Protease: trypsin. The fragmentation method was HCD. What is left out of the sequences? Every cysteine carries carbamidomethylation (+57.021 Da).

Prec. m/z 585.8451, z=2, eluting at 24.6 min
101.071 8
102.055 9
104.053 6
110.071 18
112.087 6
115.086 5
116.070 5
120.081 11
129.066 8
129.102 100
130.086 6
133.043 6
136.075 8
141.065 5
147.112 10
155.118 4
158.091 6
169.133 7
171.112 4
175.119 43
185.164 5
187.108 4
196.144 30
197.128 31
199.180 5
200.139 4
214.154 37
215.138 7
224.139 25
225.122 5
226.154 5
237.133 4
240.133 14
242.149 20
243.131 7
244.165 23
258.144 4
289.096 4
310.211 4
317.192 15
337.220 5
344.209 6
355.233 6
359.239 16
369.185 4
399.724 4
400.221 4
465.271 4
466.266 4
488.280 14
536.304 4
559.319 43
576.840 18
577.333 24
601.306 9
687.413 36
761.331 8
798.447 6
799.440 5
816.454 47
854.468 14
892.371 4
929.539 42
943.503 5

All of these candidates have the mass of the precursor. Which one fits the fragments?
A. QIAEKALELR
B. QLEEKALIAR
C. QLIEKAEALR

C, QLIEKAEALR. The matched b and y ions number 4 for A, 5 for B and 11 for C.

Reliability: firm, 99%
Marked peaks: 101.07 a(1) | 102.06 immonium E | 112.09 immonium R-17 | 158.09 y(1)-17 | 175.12 y(1) | 200.14 int KA | 214.15 a(2) | 215.14 int IE-28 | 224.14 b(2)-18 | 225.12 b(2)-17 | 240.13 int EK-18 | 242.15 b(2) | 243.13 int IE | 258.14 int EK | 337.22 b(3)-18 | 344.21 y(6)^2 | 355.23 b(3) | 359.24 y(3) | 399.72 y(7)-18^2 | 400.22 y(7)-17^2 | 465.27 y(8)^2 | 466.27 b(4)-18 | 488.28 y(4) | 559.32 y(5) | 576.84 parent-18^2 | 577.33 parent-17^2 | 687.41 y(6) | 798.45 y(7)-18 | 816.45 y(7) | 929.54 y(8)